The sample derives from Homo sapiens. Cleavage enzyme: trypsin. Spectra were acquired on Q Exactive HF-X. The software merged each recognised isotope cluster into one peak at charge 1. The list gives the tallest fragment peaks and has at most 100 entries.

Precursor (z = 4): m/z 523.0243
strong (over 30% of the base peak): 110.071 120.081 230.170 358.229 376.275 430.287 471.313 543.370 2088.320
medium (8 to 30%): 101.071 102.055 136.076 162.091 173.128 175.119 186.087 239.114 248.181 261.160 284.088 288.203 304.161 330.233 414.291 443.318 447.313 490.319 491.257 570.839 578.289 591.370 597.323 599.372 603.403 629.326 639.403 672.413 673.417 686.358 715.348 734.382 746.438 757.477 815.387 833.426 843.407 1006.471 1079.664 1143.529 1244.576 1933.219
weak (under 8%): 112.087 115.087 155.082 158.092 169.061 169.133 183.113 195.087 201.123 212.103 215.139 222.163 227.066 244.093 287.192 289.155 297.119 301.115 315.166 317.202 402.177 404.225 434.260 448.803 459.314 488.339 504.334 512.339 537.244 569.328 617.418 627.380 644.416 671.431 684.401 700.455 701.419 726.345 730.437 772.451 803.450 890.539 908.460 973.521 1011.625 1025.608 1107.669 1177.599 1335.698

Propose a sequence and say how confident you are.
(tmt)-GAIQFVTHYQHSSTQR
Match confidence: 0.99

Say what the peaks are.
175.119 [y1]; 404.225 [y3]; 491.257 [y4]; 578.289 [y5]; 715.348 [y6]; 843.407 [y7]; 1006.471 [y8]; 1143.529 [y9]; 1244.576 [y10]; 287.192 [b1]; 358.229 [b2]; 471.313 [b3]; 599.372 [b4]; 746.438 [b5]; 158.092 [y1-NH3]; 330.233 [a2]; 443.318 [a3]; 402.177 [int(THY)]; 101.071 [immonium Q]; 110.071 [immonium H]; 112.087 [immonium R-NH3]; 120.081 [immonium F]; 136.076 [immonium Y]; 230.170 [intact tag]

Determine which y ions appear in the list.
y1, y3, y4, y5, y6, y7, y8, y9 and y10.

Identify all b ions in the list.
b1, b2, b3, b4 and b5.

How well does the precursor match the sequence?
The deviation from the calculated m/z of 523.0249 is -1.1 ppm.